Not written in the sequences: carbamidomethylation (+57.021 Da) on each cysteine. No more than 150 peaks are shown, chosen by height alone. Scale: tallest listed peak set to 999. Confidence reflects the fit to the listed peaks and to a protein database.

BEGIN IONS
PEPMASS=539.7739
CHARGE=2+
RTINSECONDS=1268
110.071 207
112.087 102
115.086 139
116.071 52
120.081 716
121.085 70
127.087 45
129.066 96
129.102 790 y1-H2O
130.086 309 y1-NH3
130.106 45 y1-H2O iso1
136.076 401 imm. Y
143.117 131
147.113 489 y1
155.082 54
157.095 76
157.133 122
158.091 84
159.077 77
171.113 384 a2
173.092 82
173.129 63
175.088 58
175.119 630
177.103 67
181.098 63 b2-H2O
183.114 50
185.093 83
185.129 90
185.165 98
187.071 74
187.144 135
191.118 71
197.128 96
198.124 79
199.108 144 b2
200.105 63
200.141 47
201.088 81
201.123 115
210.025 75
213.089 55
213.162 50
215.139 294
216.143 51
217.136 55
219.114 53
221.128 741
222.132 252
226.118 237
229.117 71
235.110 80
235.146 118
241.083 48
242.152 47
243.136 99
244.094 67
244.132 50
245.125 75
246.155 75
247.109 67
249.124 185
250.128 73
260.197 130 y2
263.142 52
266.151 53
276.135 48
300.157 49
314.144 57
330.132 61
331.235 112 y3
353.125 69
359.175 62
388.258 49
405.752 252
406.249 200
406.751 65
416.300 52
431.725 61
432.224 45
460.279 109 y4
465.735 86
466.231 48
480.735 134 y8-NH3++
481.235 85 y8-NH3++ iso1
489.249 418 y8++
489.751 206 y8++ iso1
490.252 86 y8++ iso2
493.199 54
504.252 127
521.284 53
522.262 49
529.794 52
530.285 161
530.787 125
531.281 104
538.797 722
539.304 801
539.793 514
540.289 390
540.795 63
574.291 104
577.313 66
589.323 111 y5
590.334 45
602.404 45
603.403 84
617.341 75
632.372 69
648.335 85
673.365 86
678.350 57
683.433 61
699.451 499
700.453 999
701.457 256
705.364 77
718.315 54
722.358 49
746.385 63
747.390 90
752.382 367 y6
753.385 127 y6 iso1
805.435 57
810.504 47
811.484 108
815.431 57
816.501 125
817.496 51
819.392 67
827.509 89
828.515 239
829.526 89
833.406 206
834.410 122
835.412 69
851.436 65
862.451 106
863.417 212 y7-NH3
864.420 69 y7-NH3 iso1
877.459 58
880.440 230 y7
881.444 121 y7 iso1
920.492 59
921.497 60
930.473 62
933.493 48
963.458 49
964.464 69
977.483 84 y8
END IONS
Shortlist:
1. TPQYEEALK | almost certain
Molecular formula: C48H75N11O17
Calculated monoisotopic mass: 1077.5342 Da
Precursor error: -0.9 ppm
Share of listed intensity explained: 24%
Precursor neutral mass: 1077.533 Da
Order not shown by the fragments: none

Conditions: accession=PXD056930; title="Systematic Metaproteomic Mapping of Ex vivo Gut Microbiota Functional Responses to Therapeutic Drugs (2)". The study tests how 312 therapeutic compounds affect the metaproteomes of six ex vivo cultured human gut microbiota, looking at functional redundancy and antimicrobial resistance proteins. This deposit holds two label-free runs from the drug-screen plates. The sample: organism: human gut metagenome; material: feces (ex vivo cultured gut microbiota). enzyme=trypsin. The fragmentation method was HCD, and the measurements were made on Orbitrap Exploris 480.